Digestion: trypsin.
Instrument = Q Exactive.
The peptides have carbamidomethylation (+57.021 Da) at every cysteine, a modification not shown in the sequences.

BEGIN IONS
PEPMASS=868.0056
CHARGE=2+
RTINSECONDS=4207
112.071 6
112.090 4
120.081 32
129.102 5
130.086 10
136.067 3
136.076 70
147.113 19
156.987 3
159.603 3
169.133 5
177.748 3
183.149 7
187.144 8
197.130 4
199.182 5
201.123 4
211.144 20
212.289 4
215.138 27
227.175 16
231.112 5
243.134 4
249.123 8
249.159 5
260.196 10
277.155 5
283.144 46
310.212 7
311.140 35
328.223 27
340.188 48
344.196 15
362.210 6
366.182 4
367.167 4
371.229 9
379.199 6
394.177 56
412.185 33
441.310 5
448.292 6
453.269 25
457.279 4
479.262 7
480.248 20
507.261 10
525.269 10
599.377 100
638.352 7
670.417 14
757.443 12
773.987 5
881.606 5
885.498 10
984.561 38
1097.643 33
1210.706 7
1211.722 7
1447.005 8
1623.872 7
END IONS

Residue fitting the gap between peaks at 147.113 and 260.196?
The observed gap, 113.083, agrees with the residue mass of leucine or isoleucine (L/I), 113.084.

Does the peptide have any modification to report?
No.

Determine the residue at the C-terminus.
That is lysine (K).

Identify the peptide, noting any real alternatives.
1. YFTLLIVQSAPLEIK	99%

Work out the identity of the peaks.
599.377 y5; 136.076 immonium Y; 394.177 b3-H2O; 340.188 PLE internal; 283.144 a2; 984.561 y9; 311.140 b2; 1097.643 y10; 412.185 b3; 120.081 immonium F; 215.138 TL internal; 328.223 TLL internal; 453.269 PLEI internal; 211.144 PL internal; 147.113 y1; 227.175 LL internal; 670.417 y6; 757.443 y7; 507.261 b4-H2O; 130.086 y1-NH3; 525.269 b4; 260.196 y2; 885.498 y8; 371.229 y3-H2O; 249.123 FT internal; 187.144 TL-CO internal; 638.352 b5; 183.149 PL-CO internal; 310.212 TLL-H2O internal; 129.102 y1-H2O; 231.112 FT-H2O internal; 197.130 TL-H2O internal; 243.134 LE internal

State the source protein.
Uncharacterized protein (TPHV1_40128, A0A0B7H068, Treponema phagedenis), residues 35 to 49; it is shared, with other genes numbering 4.

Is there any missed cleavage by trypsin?
It has none.